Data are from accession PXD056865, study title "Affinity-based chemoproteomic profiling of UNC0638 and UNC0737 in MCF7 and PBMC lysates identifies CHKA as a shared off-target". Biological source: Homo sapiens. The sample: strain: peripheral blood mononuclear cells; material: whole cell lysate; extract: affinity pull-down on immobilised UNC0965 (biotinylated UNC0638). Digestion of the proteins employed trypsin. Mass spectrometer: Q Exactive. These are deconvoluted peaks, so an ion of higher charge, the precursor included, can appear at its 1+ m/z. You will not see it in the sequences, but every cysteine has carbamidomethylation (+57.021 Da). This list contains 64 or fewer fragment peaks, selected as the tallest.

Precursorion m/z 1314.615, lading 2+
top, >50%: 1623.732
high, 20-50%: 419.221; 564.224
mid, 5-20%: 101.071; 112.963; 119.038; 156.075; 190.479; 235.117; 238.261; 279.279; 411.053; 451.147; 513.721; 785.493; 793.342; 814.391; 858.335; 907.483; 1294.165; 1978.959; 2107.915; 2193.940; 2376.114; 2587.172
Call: GYDDLQTIVPTCQQQDFSIGSQK - 60%
Measured neutral mass: 2627.215 Da
Peaks accounted for: y4 (419.221); y14 (1623.732); b4 (451.147); b5 (564.224); b7 (793.342); imm(Q) (101.071)